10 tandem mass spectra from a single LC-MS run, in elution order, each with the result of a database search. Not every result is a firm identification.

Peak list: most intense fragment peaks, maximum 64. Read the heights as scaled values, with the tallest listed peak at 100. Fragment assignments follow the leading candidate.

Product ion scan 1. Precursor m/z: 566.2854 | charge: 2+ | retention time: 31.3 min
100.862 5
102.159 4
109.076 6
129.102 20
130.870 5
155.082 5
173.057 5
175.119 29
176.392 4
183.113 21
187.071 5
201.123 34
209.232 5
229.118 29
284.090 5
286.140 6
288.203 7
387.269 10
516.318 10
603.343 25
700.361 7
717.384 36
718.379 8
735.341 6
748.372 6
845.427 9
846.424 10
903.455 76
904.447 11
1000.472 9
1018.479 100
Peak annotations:
- 173.06: internal N(+0.98)G
- 175.12: y1
- 187.07: internal GE
- 201.12: a2
- 229.12: b2
- 286.14: b3
- 288.20: y2
- 387.27: y3
- 516.32: y4
- 603.34: y5
- 700.36: y6-NH3
- 717.38: y6
- 846.42: y7
- 903.46: y8
- 1000.47: y9-H2O
- 1018.48: y9
Rank 1: IN(+0.98)GENSEVIR (firm)
Formula: C46H78N14O19
Calculated mass: 1130.5568 Da
Intensity explained: 77%
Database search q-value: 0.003
From protein: Low-density lipoprotein receptor-related protein 2 (LRP2, P98164)
Neutral mass: 1130.556 Da

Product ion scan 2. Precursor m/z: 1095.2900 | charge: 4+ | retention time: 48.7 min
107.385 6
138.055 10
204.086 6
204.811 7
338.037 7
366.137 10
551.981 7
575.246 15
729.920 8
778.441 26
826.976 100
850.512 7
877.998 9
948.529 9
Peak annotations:
- 575.25: b5-NH3
- 729.92: y14²⁺
- 778.44: y15²⁺
- 826.98: y16²⁺
- 948.53: y19²⁺
Rank 1: QTTNFENPIYAQMEN(+0.98)EQKESVAATPPPSPSLPAKPKPPSR (speculative); else QTTNFEN(+0.98)PIYAQMENEQKESVAATPPPSPSLPAKPKPPSR (speculative); else QTTNFENPIYAQMENEQKESVAATPPPSPSLPAKPKPPSR picked at isotope +1 (speculative); else QTTN(+0.98)FENPIYAQMENEQKESVAATPPPSPSLPAKPKPPSR (speculative)
A deamidated peptide is hard to tell from a heavier isotope of the unmodified one.
Neutral mass: 4377.131 Da

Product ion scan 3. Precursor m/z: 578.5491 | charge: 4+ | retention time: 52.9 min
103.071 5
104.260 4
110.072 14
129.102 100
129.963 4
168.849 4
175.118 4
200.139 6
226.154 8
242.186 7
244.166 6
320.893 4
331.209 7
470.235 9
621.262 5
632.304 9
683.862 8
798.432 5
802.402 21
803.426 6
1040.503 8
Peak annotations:
- 110.07: imm H
- 175.12: y1
- 242.19: b2
- 331.21: y3
- 470.24: y9²⁺
- 632.30: y6
- 683.86: y13²⁺
- 798.43: b8
- 802.40: y8
- 1040.50: y10
Rank 1: IKPDGSSLM(+15.99)NIVTHGIGEN(+0.98)GVR (fair); else IKP(+15.99)DGSSLMNIVTHGIGEN(+0.98)GVR (speculative)
Too few site-determining ions to place the modification firmly.
From protein: Low-density lipoprotein receptor-related protein 2 (LRP2, P98164)
Neutral mass: 2310.167 Da

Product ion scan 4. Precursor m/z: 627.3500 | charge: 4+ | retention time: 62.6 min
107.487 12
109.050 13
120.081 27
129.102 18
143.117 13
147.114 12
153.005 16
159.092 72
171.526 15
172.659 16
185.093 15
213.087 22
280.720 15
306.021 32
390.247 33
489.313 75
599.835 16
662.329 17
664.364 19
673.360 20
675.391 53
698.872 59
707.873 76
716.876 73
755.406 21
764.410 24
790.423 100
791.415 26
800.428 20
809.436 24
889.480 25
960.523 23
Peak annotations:
- 129.10: y1-H2O
- 147.11: y1
- 159.09: imm W
- 213.09: b2-H2O
- 390.25: y3
- 489.31: y4
- 599.84: b11-H2O²⁺
- 664.36: b12-H2O²⁺
- 673.36: b12²⁺
- 675.39: y5
- 707.87: b13-H2O²⁺
- 716.88: b13²⁺
- 764.41: b14-H2O²⁺
- 790.42: y6
- 800.43: b15-NH3²⁺
- 889.48: y7
- 960.52: y8
Rank 1: ETIINHRLPAAESLAVDWVSRK picked at isotope +1 (good)
Formula: C111H181N33O33
Calculated mass: 2504.3500 Da
Intensity explained: 68%
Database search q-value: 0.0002
From protein: Low-density lipoprotein receptor-related protein 2 (LRP2, P98164)
Neutral mass: 2505.371 Da (M+1 peak)

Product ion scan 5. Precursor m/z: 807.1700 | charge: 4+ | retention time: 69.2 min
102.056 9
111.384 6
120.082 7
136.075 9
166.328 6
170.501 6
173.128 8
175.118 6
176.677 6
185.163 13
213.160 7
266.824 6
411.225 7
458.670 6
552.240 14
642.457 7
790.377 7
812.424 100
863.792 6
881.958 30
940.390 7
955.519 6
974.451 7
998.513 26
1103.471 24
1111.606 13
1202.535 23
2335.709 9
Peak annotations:
- 102.06: imm E
- 136.08: imm Y
- 173.13: a2
- 175.12: y1
- 185.16: internal VI-CO
- 213.16: internal VI
- 552.24: b10²⁺
- 812.42: y7
- 955.52: y18²⁺
- 998.51: y9
- 1103.47: b10
- 1111.61: y10
- 1202.54: b11
Rank 1: SLNQHSGSYEVIVAEGESLLLSVPPGEEKR picked at isotope +1 (good)
Formula: C140H226N38O49
Calculated mass: 3223.6361 Da
Intensity explained: 68%
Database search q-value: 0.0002
From protein: Microtubule-actin cross-linking factor 1, isoforms 1/2/3/4/5 (MACF1, Q9UPN3)
Neutral mass: 3224.651 Da (M+1 peak)

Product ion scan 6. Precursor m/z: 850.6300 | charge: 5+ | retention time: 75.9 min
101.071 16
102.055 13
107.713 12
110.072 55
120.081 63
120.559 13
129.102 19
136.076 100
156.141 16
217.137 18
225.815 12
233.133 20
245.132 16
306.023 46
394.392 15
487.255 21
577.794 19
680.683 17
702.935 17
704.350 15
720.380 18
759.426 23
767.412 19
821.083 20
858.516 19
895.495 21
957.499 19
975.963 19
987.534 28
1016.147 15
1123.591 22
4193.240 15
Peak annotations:
- 101.07: imm Q
- 102.06: imm E
- 110.07: imm H
- 120.08: imm F
- 129.10: y1-H2O
- 136.08: imm Y
- 217.14: a2
- 245.13: b2
- 577.79: b10-H2O²⁺
- 704.35: y11²⁺
- 759.43: y6
- 821.08: b21³⁺
- 858.52: y7
- 987.53: y8
Rank 1: MILVHQLSHP(+15.99)WGIAVHDSFLYYTDEQYEVIERVDK picked at isotope +2 (speculative); else M(+15.99)ILVHQLSHPWGIAVHDSFLYYTDEQYEVIERVDK picked at isotope +2 (speculative); else MILVHQLSHPW(+15.99)GIAVHDSFLYYTDEQYEVIERVDK picked at isotope +2 (speculative)
Too few site-determining ions to place the modification firmly.
Neutral mass: 4248.114 Da (M+2 peak)

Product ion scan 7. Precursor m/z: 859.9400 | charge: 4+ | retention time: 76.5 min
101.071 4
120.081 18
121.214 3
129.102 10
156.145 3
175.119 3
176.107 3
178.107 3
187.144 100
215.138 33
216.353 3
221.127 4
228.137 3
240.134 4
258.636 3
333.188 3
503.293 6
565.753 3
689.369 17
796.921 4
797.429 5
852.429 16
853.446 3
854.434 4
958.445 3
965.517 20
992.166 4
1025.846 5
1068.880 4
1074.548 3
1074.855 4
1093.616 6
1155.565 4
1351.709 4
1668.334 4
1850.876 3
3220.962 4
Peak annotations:
- 101.07: imm Q
- 120.08: imm F
- 175.12: y1
- 187.14: a2
- 215.14: b2
- 333.19: y3
- 503.29: y5
- 689.37: y6
- 796.92: y13²⁺
- 797.43: y13²⁺ isotope
- 852.43: y7
- 854.43: y14²⁺
- 965.52: y8
- 1068.88: b27³⁺
- 1074.55: y27³⁺
- 1093.62: y9
- 1155.57: y19²⁺
Rank 1: TLFTGNLEHLEC(+57.02)VTLDIEEQKLYWAVTGR picked at isotope +1 (fair); else TLFTGN(+0.98)LEHLEC(+57.02)VTLDIEEQKLYWAVTGR (speculative)
A deamidated peptide is hard to tell from a heavier isotope of the unmodified one.
From protein: Low-density lipoprotein receptor-related protein 2 (LRP2, P98164)
Neutral mass: 3435.731 Da (M+1 peak)

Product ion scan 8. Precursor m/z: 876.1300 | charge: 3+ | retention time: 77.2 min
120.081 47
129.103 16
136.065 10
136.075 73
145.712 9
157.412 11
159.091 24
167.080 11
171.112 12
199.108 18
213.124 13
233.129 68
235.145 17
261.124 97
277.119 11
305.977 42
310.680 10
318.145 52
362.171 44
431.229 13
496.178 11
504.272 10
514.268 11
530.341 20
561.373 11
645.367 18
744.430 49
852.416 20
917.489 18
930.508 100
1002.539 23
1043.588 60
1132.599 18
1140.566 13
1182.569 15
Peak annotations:
- 120.08: imm F
- 129.10: y1-H2O
- 136.08: imm Y
- 159.09: imm W
- 171.11: internal GI
- 199.11: internal PT
- 233.13: a2
- 261.12: b2
- 318.15: internal PYG
- 362.17: b3
- 431.23: internal PYGI
- 530.34: y4
- 645.37: y5
- 744.43: y6
- 917.49: y15²⁺
- 930.51: y7
- 1002.54: y17²⁺
- 1043.59: y8
- 1132.60: y19²⁺
Rank 1: YPTPYGITVFENSIIWVDRNLK picked at isotope +1 (good)
Formula: C124H185N29O34
Calculated mass: 2624.3639 Da
Intensity explained: 77%
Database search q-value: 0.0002
From protein: Low-density lipoprotein receptor-related protein 2 (LRP2, P98164)
Neutral mass: 2625.368 Da (M+1 peak)

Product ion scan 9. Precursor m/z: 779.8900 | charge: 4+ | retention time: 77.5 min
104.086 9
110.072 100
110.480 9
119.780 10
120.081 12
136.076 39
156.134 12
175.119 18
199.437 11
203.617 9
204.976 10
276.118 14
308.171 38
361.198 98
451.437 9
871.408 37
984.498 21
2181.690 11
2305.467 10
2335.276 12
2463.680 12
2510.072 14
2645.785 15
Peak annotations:
- 110.07: imm H
- 120.08: imm F
- 175.12: y1
- 308.17: b3
- 361.20: y2
- 871.41: y6
- 984.50: y7
Rank 1: LGHIEQM(+15.99)THPFGLAIFGEHLFFTDWR picked at isotope +1 (tentative); else LGHIEQMTHP(+15.99)FGLAIFGEHLFFTDWR picked at isotope +1 (speculative)
Too few site-determining ions to place the modification firmly.
Neutral mass: 3115.531 Da (M+1 peak)

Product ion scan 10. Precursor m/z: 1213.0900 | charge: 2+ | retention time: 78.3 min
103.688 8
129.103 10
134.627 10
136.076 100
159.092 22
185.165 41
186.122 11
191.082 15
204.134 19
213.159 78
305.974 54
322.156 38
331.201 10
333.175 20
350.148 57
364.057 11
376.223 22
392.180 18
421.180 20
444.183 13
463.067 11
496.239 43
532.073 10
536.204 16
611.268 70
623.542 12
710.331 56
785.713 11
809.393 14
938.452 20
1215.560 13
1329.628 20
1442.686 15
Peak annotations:
- 129.10: y1-H2O
- 136.08: imm Y
- 159.09: imm W
- 185.17: a2
- 186.12: y2-H2O
- 204.13: y2
- 213.16: b2
- 322.16: internal YW-CO
- 333.18: y3
- 350.15: internal YW
- 376.22: b3
- 392.18: internal YLD
- 496.24: y4
- 611.27: y5
- 710.33: y6
- 809.39: y7
- 938.45: y8
- 1329.63: y11
- 1442.69: y12
Rank 1: LVYWADAYLDYIEVVDYEGK picked at isotope +1 (firm)
Formula: C116H162N22O35
Calculated mass: 2423.1573 Da
Intensity explained: 76%
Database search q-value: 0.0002
From protein: Prolow-density lipoprotein receptor-related protein 1 (LRP1, Q07954)
Neutral mass: 2424.165 Da (M+1 peak)

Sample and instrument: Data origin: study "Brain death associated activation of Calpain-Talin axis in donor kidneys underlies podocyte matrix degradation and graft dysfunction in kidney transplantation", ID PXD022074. Species: Homo sapiens. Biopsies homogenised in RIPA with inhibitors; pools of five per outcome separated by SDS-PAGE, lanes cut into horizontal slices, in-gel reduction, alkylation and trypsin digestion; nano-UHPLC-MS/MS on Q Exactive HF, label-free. Recorded for this sample: run type: fraction series; material: kidney cortex biopsy, pooled; fraction: gel slice 01. Digestion: trypsin. Instrument used: Q Exactive HF.